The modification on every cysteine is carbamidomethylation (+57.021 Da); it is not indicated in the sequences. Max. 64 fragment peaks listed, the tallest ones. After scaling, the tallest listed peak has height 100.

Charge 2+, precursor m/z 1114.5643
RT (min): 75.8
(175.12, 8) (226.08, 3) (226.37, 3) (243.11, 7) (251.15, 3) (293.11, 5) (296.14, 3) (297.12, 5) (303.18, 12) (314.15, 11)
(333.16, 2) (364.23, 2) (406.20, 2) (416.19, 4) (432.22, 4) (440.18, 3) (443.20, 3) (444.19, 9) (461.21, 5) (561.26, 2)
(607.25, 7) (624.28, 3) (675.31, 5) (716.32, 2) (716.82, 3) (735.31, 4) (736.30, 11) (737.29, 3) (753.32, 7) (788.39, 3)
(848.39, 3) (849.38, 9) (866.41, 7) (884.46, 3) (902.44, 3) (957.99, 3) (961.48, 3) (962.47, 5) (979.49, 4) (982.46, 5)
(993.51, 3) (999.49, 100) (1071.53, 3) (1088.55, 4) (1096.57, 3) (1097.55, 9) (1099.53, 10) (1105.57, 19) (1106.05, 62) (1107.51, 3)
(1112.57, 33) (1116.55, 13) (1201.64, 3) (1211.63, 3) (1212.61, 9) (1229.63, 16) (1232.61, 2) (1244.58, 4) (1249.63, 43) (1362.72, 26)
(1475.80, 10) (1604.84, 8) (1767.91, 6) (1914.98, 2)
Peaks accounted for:
- y1, 175.12
- y2, 303.18
- y3, 432.22
- y4, 561.26
- y5, 675.31
- y6, 788.39
- y7, 902.44
- y8, 999.49
- y9, 1112.57
- y10, 1249.63
- y11, 1362.72
- y12, 1475.80
- y13, 1604.84
- y14, 1767.91
- y14^2, 884.46
- y15, 1914.98
- y15^2, 957.99
- y16^2, 993.51
- b2, 243.11
- b3, 314.15
- b4, 461.21
- b5, 624.28
- b6, 753.32
- b7, 866.41
- b8, 979.49
- b9, 1116.55
- b10, 1229.63
- y8-NH3, 982.46
- y10-NH3, 1232.61
- b2-NH3, 226.08
- b3-H2O, 296.14
- b3-NH3, 297.12
- b4-H2O, 443.20
- b4-NH3, 444.19
- b5-NH3, 607.25
- b6-H2O, 735.31
- b6-NH3, 736.30
- b7-H2O, 848.39
- b7-NH3, 849.38
- b8-H2O, 961.48
- b8-NH3, 962.47
- b9-NH3, 1099.53
- b10-H2O, 1211.63
- b10-NH3, 1212.61
- a9, 1088.55
- a10, 1201.64
- prec-NH3^2, 1106.05
- int LH, 251.15
- int YE, 293.11
- int NAF, 333.16
- int ILH, 364.23
- int YEI, 406.20
- int FYE, 440.18
Peptide candidates: {"QNAFYEILHLPNLNEEQR": "99%"}
Modified residues: none; Chemical formula: C99H150N28O31; Precursor error: +5.3 ppm; Intensity explained: 90%; Bond coverage: 16 of 17; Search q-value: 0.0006; Protein match: Immunoglobulin G-binding protein A (spa, P38507); Protein positions: 221-238; Residues whose order the peaks leave open: Q1-N2

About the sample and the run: Sample from Homo sapiens. Experimental condition: strain: MCF7; material: cells; extract: pan-14-3-3 immunoprecipitation. Protease for the digest: trypsin. Fragmentation by HCD; spectra measured on Orbitrap Exploris 480.